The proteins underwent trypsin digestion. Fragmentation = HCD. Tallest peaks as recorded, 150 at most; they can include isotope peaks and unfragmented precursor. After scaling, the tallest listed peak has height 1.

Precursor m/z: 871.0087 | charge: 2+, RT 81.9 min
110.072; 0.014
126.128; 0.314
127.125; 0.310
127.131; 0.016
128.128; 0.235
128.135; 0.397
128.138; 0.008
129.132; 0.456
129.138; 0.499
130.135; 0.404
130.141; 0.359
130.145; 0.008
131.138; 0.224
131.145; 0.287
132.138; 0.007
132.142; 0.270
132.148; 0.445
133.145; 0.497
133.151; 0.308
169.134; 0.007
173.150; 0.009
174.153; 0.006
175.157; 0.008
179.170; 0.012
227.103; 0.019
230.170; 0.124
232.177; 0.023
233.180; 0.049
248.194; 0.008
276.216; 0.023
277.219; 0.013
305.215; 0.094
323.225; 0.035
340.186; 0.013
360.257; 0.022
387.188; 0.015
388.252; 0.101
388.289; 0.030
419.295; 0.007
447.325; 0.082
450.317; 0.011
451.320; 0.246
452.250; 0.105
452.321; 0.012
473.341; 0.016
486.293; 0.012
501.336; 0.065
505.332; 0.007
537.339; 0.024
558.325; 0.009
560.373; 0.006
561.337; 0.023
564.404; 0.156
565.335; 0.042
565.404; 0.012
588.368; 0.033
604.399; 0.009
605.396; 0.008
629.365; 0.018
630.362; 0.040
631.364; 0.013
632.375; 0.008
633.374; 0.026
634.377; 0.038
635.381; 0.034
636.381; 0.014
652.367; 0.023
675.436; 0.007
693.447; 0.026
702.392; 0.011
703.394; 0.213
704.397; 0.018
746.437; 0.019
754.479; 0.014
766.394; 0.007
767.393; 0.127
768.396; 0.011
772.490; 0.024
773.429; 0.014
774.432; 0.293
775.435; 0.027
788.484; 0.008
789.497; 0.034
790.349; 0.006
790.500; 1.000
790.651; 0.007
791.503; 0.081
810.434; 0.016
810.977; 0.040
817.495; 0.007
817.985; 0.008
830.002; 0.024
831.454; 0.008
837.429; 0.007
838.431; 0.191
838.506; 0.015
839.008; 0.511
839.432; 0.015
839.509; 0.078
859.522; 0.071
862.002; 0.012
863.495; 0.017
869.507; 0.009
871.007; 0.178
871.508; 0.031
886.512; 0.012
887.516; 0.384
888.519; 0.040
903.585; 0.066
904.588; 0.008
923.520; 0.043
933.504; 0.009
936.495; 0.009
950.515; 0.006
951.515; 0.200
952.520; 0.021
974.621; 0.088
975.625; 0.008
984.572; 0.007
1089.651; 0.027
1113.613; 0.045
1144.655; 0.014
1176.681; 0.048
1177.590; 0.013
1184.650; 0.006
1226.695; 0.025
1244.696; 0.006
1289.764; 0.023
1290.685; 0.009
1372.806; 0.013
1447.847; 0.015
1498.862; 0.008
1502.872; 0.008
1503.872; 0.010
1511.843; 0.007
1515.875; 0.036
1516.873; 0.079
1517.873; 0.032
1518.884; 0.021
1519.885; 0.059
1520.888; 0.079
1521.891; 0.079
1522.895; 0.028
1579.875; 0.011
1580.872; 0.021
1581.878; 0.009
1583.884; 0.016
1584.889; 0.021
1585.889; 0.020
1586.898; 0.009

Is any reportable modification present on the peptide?
Yes, list a TMTpro tag on the N-terminus, oxidation on M1 and a TMTpro tag on K10.

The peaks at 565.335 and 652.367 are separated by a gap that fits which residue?
gap=87.032; residue=serine (S); residue mass=87.032

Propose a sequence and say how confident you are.
1. [TMTpro]-M[Oxidation]ISDAIPELK[TMTpro] | confident

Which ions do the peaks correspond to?
451.320 [y1] | 564.404 [y2] | 693.447 [y3] | 790.500 [y4] | 903.585 [y5] | 974.621 [y6] | 1089.651 [y7] | 1176.681 [y8] | 1289.764 [y9] | 452.250 [b1] | 565.335 [b2] | 652.367 [b3] | 767.393 [b4] | 838.431 [b5] | 951.515 [b6] | 1290.685 [b9] | 675.436 [y3-H2O] | 772.490 [y4-H2O] | 501.336 [b2-CH4SO] | 588.368 [b3-CH4SO] | 703.394 [b4-CH4SO] | 774.432 [b5-CH4SO] | 887.516 [b6-CH4SO] | 933.504 [b6-H2O] | 984.572 [b7-CH4SO] | 1113.613 [b8-CH4SO] | 1226.695 [b9-CH4SO] | 537.339 [a2] | 810.434 [a5] | 923.520 [a6] | 839.008 [p-CH4SO 2+] | 862.002 [p-H2O 2+] | 871.007 [p 2+] | 227.103 [internal-PE] | 340.186 [internal-IPE] | 387.188 [internal-ISDA] | 305.215 [whole tag] | 126.128 [reporter] | 127.125 [reporter] | 127.131 [reporter] | 128.128 [reporter] | 128.135 [reporter] | 128.138 [reporter] | 129.132 [reporter] | 129.138 [reporter] | 130.135 [reporter] | 130.141 [reporter] | 130.145 [reporter] | 131.138 [reporter] | 131.145 [reporter] | 132.138 [reporter] | 132.142 [reporter] | 132.148 [reporter] | 133.145 [reporter] | 133.151 [reporter] | 452.321 [y1 isotope] | 565.404 [y2 isotope] | 704.397 [b4-CH4SO isotope] | 768.396 [b4 isotope] | 775.435 [b5-CH4SO isotope] | 791.503 [y4 isotope] | 839.432 [b5 isotope] | 839.509 [p-CH4SO 2+ isotope] | 871.508 [p 2+ isotope] | 888.519 [b6-CH4SO isotope] | 904.588 [y5 isotope] | 952.520 [b6 isotope] | 975.625 [y6 isotope]